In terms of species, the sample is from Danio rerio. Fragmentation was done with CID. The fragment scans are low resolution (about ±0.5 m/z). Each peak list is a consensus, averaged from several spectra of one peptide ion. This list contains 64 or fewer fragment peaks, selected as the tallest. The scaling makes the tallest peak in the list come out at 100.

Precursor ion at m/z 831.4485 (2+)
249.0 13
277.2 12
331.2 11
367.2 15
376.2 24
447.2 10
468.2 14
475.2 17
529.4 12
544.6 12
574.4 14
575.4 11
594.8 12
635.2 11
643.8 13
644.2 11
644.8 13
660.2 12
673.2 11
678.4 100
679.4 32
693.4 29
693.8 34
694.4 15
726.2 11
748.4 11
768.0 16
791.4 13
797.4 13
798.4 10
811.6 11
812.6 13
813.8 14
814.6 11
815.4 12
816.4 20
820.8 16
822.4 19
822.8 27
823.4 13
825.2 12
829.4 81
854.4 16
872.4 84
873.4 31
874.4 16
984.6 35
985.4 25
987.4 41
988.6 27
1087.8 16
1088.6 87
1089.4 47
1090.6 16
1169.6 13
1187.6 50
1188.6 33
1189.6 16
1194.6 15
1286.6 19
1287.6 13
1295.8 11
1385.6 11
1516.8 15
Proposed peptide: YIVVVTDGHPITGYK
Confidence in the match: 99%
Modifications: none
Elemental formula: C78H120N18O22
Calculated monoisotopic mass: 1660.8825 Da
Backbone bonds with an ion: 10 of 14
Order not fixed by the main ion series: Y1-I2, P10-I11, G13-K15
Assignments:
ion	m/z
a2	249.0
b2	277.2
y3	367.2
b3	376.2
a4	447.2
y4	468.2
b4	475.2
b5	574.4
y12^2	643.8
y6	678.4
y6 isotope	679.4
y13^2	693.8
y7-H2O	797.4
y7	815.4
precursor-H2O^2	822.4
b8-H2O	829.4
y8-H2O	854.4
y8	872.4
y8 isotope	873.4
b9	984.6
b9 isotope	985.4
y9	987.4
y9 isotope	988.6
y10	1088.6
y10 isotope	1089.4
y11-H2O	1169.6
y11	1187.6
y11 isotope	1188.6
b11	1194.6
y12	1286.6
y12 isotope	1287.6
b12	1295.8
y13	1385.6